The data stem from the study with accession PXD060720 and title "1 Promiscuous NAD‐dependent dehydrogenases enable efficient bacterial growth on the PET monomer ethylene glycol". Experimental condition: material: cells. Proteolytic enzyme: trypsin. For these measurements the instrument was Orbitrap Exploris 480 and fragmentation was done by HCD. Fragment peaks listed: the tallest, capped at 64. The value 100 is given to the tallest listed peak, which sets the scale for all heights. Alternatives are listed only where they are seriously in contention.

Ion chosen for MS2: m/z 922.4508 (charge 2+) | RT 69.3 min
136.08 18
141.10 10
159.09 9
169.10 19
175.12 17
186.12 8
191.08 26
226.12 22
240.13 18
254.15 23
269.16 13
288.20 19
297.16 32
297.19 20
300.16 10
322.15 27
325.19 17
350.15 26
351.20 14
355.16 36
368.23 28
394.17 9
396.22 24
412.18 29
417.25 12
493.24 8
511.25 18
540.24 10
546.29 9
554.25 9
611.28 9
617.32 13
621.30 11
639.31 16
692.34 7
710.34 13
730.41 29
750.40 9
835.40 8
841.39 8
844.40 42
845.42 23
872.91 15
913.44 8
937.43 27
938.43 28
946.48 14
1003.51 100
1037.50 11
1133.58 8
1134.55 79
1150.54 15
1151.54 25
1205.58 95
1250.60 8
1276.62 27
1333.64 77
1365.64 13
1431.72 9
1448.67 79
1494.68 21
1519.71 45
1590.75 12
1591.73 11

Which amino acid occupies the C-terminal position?
The residue is arginine (R).

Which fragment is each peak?
141.10 = internal PA-CO, 169.10 = internal PA, 175.12 = y1, 226.12 = internal GPA, 240.13 = internal PAA, 254.15 = b3, 288.20 = y2, 297.16 = internal GPAA, 297.19 = a4, 300.16 = internal DLA, 325.19 = b4, 355.16 = internal PAAD, 368.23 = a5, 396.22 = b5, 412.18 = internal PAADG, 417.25 = y3, 493.24 = b6-H2O, 511.25 = b6, 546.29 = y4, 617.32 = y5, 621.30 = b8-H2O, 639.31 = b8, 692.34 = b9-H2O, 710.34 = b9, 730.41 = y6, 835.40 = y17-H2O²⁺, 841.39 = b10, 844.40 = y17²⁺, 872.91 = y18²⁺, 913.44 = precursor-H2O²⁺, 946.48 = y8, 1003.51 = y9, 1134.55 = y10, 1205.58 = y11, 1276.62 = y12, 1333.64 = y13, 1448.67 = y14, 1519.71 = y15, 1590.75 = y16

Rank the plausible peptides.
VGPAADGAAMGTDLAEELR - fairly confident, 90%